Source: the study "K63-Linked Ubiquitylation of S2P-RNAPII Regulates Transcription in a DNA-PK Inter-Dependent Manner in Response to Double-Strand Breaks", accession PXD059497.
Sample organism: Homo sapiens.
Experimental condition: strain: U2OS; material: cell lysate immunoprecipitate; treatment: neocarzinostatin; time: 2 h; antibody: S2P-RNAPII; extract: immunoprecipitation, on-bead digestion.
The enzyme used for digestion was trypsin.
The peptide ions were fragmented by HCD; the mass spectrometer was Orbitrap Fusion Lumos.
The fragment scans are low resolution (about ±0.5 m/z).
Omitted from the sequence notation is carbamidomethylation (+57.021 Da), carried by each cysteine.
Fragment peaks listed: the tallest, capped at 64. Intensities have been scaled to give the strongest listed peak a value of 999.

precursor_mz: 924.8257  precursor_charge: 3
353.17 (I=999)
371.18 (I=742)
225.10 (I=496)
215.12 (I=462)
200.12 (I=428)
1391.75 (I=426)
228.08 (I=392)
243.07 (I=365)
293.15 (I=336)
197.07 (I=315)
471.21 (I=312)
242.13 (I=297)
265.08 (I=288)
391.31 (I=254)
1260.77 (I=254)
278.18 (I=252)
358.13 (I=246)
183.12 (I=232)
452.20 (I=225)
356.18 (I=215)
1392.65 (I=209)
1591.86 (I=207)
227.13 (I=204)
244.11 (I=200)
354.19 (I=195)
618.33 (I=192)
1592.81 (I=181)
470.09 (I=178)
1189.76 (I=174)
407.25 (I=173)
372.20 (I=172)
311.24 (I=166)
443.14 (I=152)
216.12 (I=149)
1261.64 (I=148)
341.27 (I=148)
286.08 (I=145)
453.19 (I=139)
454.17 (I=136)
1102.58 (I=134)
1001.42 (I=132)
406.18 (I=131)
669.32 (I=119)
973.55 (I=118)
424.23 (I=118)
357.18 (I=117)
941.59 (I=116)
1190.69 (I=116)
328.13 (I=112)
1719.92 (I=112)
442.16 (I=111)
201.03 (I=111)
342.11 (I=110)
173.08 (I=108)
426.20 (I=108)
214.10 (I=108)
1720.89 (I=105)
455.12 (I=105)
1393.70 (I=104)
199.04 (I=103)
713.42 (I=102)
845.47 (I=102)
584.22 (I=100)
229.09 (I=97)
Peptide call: ELQVLDGANIQSIMASEKQVNILMK 99%
Chemical formula: C119H206N32O39S2
Precursor error: -0.3 ppm
Backbone bonds with an ion: 14 of 24
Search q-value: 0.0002
Protein match: Exocyst complex component 1 (EXOC1, Q9NV70)
Residues: 195-219
Neutral mass: 2771.455 Da
Matched peaks: 353.17 [b3-H2O] | 371.18 [b3] | 225.10 [b2-H2O] | 215.12 [a2] | 1391.75 [y12] | 243.07 [b2] | 471.21 [b9++] | 391.31 [y3] | 1260.77 [y11] | 278.18 [y2] | 452.20 [b4-H2O] | 1392.65 [y12 M+1] | 1591.86 [y14] | 618.33 [y5] | 1592.81 [y14 M+1] | 1189.76 [y10] | 372.20 [b3 M+1] | 1261.64 [y11 M+1] | 1102.58 [y9] | 973.55 [y8] | 1190.69 [y10 M+1] | 1719.92 [y15] | 1720.89 [y15 M+1] | 845.47 [y7]